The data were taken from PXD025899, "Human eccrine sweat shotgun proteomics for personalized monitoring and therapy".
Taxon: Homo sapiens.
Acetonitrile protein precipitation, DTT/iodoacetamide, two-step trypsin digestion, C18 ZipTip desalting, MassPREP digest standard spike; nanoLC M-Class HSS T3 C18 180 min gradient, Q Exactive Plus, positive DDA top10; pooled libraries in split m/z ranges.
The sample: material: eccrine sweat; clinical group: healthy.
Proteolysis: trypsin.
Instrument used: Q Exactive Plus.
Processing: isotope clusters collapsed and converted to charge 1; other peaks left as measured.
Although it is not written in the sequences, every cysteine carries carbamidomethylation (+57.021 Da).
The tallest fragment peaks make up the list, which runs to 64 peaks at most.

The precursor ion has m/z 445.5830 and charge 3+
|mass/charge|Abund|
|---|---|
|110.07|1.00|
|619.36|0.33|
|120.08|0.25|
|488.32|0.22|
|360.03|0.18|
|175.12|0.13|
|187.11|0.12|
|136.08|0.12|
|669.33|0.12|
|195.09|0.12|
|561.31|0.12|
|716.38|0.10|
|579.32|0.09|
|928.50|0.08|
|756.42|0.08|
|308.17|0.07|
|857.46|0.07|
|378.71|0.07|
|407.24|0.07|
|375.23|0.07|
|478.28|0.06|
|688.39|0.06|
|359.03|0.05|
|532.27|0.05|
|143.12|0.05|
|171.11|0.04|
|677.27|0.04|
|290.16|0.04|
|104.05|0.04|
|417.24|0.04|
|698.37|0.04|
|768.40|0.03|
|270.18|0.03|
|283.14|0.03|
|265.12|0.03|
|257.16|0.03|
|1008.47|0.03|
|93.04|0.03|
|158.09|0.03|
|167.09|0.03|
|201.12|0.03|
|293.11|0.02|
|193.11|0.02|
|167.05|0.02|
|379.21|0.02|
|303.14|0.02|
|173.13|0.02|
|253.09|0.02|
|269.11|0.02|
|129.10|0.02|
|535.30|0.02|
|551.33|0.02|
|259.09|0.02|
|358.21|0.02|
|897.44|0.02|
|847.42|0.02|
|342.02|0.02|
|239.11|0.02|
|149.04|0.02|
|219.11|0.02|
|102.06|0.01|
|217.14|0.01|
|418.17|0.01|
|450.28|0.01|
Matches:
1) HGLVATHMLTVR - 0.99
Chemical formula: C58H99N19O15S | Error: -1.3 ppm | Intensity explained: 68% | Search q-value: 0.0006 | From protein: Desmocollin-1 (DSC1, Q08554) | Residues: 652-663 | Species: Homo sapiens | Measured neutral mass: 1333.727 Da | Order not shown by the fragments: H1-G2, T10-V11
Fragment assignments: imm(M) at 104.05, imm(H) at 110.07, internal GL-CO at 143.12, y1-NH3 at 158.09, a2 at 167.09, internal GL at 171.11, internal TV-CO at 173.13, y1 at 175.12, b2 at 195.09, internal TV at 201.12, internal TH at 239.11, y2-NH3 at 257.16, internal HM at 269.11, internal GLV at 270.18, b3 at 308.17, y3-NH3 at 358.21, y3 at 375.23, y6(2+) at 378.71, b4 at 407.24, a5 at 450.28, b5 at 478.28, y4 at 488.32, a6 at 551.33, b6-H2O at 561.31, b6 at 579.32, y5 at 619.36, a7 at 688.39, b7-H2O at 698.37, b7 at 716.38, y6 at 756.42, b8 at 847.42, y7 at 857.46, y8 at 928.50